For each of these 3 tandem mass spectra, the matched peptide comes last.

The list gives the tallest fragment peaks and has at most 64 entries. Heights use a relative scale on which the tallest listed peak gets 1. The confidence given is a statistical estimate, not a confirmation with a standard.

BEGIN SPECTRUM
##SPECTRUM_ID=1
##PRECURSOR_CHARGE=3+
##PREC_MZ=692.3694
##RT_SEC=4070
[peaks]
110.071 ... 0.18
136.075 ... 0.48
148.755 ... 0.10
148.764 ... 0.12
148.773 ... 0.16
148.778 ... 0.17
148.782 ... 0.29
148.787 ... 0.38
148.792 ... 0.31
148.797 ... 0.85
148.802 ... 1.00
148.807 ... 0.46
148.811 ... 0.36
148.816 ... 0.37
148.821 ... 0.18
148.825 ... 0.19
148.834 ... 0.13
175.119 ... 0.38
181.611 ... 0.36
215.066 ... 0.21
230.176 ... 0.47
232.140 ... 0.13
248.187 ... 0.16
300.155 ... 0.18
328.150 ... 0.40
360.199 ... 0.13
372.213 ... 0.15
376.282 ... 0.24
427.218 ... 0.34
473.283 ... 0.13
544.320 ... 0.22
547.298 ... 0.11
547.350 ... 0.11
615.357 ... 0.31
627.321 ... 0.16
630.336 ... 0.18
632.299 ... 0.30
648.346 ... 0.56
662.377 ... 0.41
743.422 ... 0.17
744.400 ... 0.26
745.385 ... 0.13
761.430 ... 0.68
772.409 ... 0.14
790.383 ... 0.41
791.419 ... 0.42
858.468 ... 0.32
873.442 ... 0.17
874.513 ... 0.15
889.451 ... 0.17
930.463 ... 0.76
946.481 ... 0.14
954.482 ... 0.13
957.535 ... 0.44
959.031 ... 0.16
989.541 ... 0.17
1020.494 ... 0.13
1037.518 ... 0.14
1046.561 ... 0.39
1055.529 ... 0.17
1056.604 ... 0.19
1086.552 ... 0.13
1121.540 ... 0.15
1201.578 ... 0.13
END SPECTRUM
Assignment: (+229.16)-DTTTIIDGVGEEAAIQGR
P(correct): 99%
PTMs: a TMT 6/10/11-plex tag on the N-terminus | Calculated monoisotopic mass: 2074.0745 Da | Error: +5.7 ppm | Protein match: Chaperonin GroEL (groEL, P0A6F7) | Location: 328-345 | Order not shown by the fragments: D1-T3
Peak identities: 175.12 is y1 | 232.14 is y2 | 360.20 is y3 | 473.28 is y4 | 544.32 is y5 | 547.30 is b3 | 615.36 is y6 | 630.34 is b4-H2O | 648.35 is b4 | 743.42 is b5-H2O | 744.40 is y7 | 761.43 is b5 | 873.44 is y8 | 874.51 is b6 | 930.46 is y9 | 989.54 is b7 | 1046.56 is b8 | 1086.55 is y11 | 1201.58 is y12

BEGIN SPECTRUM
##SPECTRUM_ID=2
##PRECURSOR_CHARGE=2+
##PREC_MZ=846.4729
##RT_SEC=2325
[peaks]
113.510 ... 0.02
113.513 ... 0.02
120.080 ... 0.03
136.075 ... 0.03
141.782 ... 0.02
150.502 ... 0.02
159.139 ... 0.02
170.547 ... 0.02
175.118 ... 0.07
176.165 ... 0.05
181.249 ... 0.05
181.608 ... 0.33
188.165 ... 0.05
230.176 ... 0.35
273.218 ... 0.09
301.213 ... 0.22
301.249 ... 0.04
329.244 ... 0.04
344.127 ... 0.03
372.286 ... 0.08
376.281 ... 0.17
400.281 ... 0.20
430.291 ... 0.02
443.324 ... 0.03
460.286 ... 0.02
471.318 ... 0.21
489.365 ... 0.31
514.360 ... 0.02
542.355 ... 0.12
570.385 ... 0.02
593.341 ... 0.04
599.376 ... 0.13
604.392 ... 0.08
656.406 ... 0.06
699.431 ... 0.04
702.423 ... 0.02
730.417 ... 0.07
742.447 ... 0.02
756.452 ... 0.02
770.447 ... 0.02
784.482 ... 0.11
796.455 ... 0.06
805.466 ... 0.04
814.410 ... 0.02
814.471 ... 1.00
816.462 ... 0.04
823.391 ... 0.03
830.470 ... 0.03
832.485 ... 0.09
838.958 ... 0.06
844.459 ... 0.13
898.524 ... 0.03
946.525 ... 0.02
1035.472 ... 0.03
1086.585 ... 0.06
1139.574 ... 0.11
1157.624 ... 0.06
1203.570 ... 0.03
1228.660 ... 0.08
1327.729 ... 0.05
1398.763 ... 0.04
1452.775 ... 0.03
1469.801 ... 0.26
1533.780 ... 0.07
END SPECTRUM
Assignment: (+229.16)-AVAAGMNPM(+15.99)DLK(+229.16)
P(correct): 95%
Next best: (+229.16)-AVAAGM(+15.99)NPMDLK(+229.16), 5%
PTMs: a TMT 6/10/11-plex tag on the N-terminus, oxidation on M9 and a TMT 6/10/11-plex tag on K12 | Calculated monoisotopic mass: 1690.9152 Da | Error: +9.5 ppm | Protein match: Chaperonin GroEL (groEL, P0A6F7) | Location: 106-117 | Order not shown by the fragments: P8-M9
Peak identities (top candidate): 273.22 is a1 | 301.21 is b1 | 372.29 is a2 | 376.28 is y1 | 400.28 is b2 | 443.32 is a3 | 471.32 is b3 | 489.37 is y2 | 514.36 is a4 | 542.36 is b4 | 599.38 is b5 | 604.39 is y3 | 702.42 is a6 | 730.42 is b6 | 784.48 is y5-CH4SO | 814.47 is precursor-CH4SO++ | 816.46 is a7 | 830.47 is y5-H2O | 844.46 is b7 | 898.52 is y6-CH4SO | 1086.59 is y8-CH4SO | 1157.62 is y9-CH4SO | 1203.57 is b10 | 1228.66 is y10-CH4SO | 1327.73 is y11-CH4SO

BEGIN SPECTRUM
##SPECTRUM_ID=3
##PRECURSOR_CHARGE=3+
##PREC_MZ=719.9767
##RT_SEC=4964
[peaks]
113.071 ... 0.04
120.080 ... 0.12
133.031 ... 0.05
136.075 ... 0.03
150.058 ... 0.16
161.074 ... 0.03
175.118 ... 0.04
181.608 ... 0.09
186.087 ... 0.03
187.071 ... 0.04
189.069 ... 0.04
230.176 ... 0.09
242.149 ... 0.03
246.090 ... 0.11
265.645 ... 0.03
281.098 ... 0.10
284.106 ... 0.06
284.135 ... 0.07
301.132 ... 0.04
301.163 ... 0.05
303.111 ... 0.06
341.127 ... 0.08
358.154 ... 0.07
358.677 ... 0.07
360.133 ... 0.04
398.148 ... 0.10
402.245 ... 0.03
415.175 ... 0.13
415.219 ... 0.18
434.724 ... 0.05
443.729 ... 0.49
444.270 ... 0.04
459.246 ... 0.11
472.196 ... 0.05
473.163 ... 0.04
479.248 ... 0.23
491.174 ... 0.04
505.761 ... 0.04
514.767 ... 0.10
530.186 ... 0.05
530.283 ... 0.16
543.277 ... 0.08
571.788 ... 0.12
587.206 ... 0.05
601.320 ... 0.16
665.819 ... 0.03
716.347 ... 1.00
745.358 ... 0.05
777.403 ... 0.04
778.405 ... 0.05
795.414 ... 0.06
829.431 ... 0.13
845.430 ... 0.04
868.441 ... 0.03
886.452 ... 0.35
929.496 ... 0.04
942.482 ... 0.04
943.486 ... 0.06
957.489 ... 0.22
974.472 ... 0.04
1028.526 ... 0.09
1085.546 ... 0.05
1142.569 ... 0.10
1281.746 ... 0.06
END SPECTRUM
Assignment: (+229.16)-NDAADLGAAGGMGGMGGMGGMM
P(correct): 99%
PTMs: a TMT 6/10/11-plex tag on the N-terminus | Calculated monoisotopic mass: 2156.8984 Da | Error: +4.6 ppm | Protein match: Chaperonin GroEL (groEL, P0A6F7) | Location: 527-548 | Order not shown by the fragments: N1-D2, M12-G20
Peak identities: 150.06 is y1 | 161.07 is int(GM-CO) | 186.09 is int(AGG) | 187.07 is int(DA) | 189.07 is int(GM) | 242.15 is int(LGA) | 246.09 is int(GGM) | 281.10 is y2 | 303.11 is int(GGMG) | 459.25 is b2 | 530.28 is b3 | 601.32 is b4 | 716.35 is b5 | 829.43 is b6 | 868.44 is b7-H2O | 886.45 is b7 | 929.50 is a8 | 957.49 is b8 | 1028.53 is b9 | 1085.55 is b10 | 1142.57 is b11

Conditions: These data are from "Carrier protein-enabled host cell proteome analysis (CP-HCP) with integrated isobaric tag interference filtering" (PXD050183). Sample species: Escherichia coli. Experimental condition: strain: DH5-alpha; material: cell lysate digest; medium: LB broth. For digestion, trypsin was used. Peptides were fragmented with HCD and the spectra were recorded on Orbitrap Fusion.